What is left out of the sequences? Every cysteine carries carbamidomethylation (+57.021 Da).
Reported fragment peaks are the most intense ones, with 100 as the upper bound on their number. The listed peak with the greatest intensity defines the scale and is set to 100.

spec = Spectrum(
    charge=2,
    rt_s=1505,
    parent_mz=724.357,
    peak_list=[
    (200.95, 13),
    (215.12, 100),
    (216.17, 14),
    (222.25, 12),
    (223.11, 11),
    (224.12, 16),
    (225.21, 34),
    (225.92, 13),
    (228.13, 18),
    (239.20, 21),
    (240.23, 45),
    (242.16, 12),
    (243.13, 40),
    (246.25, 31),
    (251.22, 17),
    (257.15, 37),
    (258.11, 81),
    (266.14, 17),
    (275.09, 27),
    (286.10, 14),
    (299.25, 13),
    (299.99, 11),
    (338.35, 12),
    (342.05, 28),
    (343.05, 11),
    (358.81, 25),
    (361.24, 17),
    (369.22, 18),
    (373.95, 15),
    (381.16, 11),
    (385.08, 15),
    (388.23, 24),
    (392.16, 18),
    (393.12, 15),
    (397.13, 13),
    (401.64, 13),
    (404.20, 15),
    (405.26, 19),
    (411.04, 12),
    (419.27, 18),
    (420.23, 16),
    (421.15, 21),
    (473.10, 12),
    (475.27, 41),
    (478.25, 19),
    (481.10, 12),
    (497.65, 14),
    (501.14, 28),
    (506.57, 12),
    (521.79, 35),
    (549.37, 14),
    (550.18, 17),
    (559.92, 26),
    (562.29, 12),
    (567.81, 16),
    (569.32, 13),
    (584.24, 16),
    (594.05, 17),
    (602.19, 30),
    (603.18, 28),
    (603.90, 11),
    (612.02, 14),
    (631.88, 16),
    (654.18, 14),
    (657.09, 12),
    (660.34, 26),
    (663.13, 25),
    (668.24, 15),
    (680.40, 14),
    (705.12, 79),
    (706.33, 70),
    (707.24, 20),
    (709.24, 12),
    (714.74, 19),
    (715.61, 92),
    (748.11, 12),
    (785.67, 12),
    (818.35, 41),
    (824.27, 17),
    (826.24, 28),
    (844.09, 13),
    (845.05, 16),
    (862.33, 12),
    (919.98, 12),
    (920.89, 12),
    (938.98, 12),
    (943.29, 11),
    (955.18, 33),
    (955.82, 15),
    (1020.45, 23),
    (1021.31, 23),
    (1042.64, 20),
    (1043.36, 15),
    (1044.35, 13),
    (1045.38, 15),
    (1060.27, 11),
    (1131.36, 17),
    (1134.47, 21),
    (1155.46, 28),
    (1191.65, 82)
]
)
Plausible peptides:
  EIYSHLTEAEQK - 0.99
Formula: C63H98N16O23
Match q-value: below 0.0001
Source protein: Mannitol-1-phosphate 5-dehydrogenase (mtlD, P42957)
Residues: 132-143
Protein's organism: Bacillus subtilis
Stretches of unproven order: E1-I2, T7-E8, Q11-K12
Assigned peaks: 215.12 a2 | 243.13 b2 | 257.15 y2-H2O | 275.09 y2 | 388.23 b3-H2O | 404.20 y3 | 475.27 y4 | 521.79 y9²⁺ | 602.19 a5 | 705.12 y6 | 715.61 precursor-H2O²⁺ | 818.35 y7 | 955.18 y8 | 1042.64 y9 | 1155.46 b10-H2O

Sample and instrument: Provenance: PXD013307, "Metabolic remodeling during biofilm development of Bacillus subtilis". The sample under study is from Bacillus subtilis subsp. subtilis NCIB 3610 = ATCC 6051 = DSM 10. Sample details: strain: NCIB 3610; material: pellicle biofilm cells; time: 28 h. Proteins were digested with trypsin. The experiment used HCD for fragmentation. Fragment masses are of low resolution, good to about 0.5 m/z.